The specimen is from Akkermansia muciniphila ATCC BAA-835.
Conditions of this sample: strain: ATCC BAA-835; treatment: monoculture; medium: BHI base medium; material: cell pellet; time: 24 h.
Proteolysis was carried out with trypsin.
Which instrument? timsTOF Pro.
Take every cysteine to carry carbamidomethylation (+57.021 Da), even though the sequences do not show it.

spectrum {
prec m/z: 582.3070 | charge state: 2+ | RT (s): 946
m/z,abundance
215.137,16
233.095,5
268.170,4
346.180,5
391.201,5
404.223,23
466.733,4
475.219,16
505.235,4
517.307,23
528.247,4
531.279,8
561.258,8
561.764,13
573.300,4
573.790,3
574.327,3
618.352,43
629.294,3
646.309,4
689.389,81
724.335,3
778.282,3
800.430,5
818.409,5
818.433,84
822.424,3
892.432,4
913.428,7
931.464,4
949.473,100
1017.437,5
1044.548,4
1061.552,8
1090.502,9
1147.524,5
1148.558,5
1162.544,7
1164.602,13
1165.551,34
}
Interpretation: TLMEATLSAAR
Confidence in the match: very high
Modifications: none | Theoretical neutral mass: 1162.6016 Da | Matched intensity: 70% | Species: Akkermansia muciniphila | Neutral mass: 1162.599 Da | Residues the ladder does not order: T1-L2, S8-R11
What each peak is: b2 at 215.137 | b3 at 346.180 | y4 at 404.223 | b4 at 475.219 | y5 at 517.307 | b5-H2O at 528.247 | parent-H2O++ at 573.300 | parent-NH3++ at 573.790 | y6 at 618.352 | b6-H2O at 629.294 | y7 at 689.389 | y8 at 818.433 | y9-H2O at 931.464 | y9 at 949.473 | y10-H2O at 1044.548